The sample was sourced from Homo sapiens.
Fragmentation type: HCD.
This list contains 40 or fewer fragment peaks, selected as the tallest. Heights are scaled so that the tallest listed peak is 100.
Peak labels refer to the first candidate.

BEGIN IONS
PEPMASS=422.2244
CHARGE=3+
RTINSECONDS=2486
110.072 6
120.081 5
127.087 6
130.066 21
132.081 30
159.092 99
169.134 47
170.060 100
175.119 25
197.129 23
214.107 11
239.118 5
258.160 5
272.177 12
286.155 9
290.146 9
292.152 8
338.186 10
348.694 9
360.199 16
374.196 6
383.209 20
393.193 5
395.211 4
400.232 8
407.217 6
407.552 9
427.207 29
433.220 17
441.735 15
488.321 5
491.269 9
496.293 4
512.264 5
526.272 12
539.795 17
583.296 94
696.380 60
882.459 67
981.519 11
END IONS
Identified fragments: [(175.119, "y1"), (290.146, "y2"), (427.207, "y3"), (214.107, "y3^2+"), (526.272, "y4"), (583.296, "y5"), (292.152, "y5^2+"), (696.380, "y6"), (348.694, "y6^2+"), (882.459, "y7"), (441.735, "y7^2+"), (491.269, "y8^2+"), (539.795, "y9^2+"), (360.199, "y9^3+"), (383.209, "b3"), (433.220, "y7-17^2+"), (169.134, "internal PV-28"), (197.129, "internal PV"), (258.160, "internal VW-28"), (286.155, "internal VW"), (496.293, "internal PVWL"), (110.072, "imm. H"), (159.092, "imm. W")]
Best candidate: WPVWLGVHDR
Chance of being right: 99%
Modified residues: none; Formula: C61H85N17O13; Calculated monoisotopic mass: 1263.6513 Da; Protein match: C-type lectin domain family 11 member A (CLEC11A, Q9Y240); Location: 236-245; Observed mass: 1263.651 Da